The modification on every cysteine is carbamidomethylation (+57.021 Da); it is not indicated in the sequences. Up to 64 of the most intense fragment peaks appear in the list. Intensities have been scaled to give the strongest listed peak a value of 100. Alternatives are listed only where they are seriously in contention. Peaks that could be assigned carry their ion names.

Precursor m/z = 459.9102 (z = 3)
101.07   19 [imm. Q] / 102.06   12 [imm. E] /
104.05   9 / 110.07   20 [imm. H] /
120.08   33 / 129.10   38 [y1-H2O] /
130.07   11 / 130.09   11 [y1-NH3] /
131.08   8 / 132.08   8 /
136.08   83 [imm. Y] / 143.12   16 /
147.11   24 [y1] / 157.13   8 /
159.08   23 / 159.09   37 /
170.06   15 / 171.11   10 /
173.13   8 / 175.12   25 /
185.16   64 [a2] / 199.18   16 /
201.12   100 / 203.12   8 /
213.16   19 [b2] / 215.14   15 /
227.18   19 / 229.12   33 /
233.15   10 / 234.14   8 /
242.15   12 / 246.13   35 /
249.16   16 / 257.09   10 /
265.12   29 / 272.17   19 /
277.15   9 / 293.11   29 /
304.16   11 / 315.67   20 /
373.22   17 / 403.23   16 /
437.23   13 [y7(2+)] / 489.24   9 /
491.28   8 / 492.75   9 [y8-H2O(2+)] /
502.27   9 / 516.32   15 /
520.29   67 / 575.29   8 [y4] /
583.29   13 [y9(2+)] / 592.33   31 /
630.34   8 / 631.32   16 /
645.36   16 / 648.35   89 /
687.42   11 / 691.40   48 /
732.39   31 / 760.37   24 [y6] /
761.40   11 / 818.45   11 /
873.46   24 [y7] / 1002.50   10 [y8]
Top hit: VLYEIGQHYQK, 99%
Modified residues: none
Monoisotopic mass: 1376.7089 Da
Intensity explained: 28%
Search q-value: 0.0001
From protein: phenylalanine--tRNA ligase (GL50803_0012162, A8BZP3)
Position in protein: 372-382
Species: Giardia intestinalis
Measured neutral mass: 1376.709 Da
Residues the ladder does not order: V1-L2, G6-Q7, H8-Q10

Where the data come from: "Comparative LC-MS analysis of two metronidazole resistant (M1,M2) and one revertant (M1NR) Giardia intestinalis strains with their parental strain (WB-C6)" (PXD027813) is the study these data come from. Sample origin: Giardia lamblia ATCC 50803. Sample details: material: trophozoite cells; medium: TYI-S-33; strain: WB-C6; genotype: parental, metronidazole sensitive. Enzymatic digestion was performed using trypsin. Which instrument and fragmentation? Q Exactive Plus and HCD.